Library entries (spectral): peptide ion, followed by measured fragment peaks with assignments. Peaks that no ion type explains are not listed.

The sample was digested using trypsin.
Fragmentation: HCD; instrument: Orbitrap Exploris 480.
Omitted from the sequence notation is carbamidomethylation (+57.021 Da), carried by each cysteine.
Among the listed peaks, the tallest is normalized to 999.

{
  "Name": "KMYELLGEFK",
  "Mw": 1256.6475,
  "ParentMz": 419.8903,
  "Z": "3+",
  "MZ": [120.081, 129.102, 130.086, 136.076, 143.118, 147.113, 171.113, 187.071, 276.171, 293.113, 294.181, 295.111, 300.156, 405.213, 423.201, 424.153, 480.245, 534.238, 552.248, 593.329, 637.337, 647.321, 665.332],
  "h": [654, 546, 205, 191, 84, 485, 76, 118, 114, 136, 766, 77, 111, 77, 85, 91, 999, 131, 298, 376, 114, 133, 323],
  "ann": ["immonium F", "y1-H2O", "y1-NH3", "immonium Y", "int. LG-CO", "y1", "int. LG", "int. GE", "y2-H2O", "int. YE", "y2", "int. MY", "int. LGE", "y3-H2O", "b3", "int. MYE", "y4", "b4-H2O", "b4", "y5", "a5", "b5-H2O", "b5"]
}
Posterior probability: 99%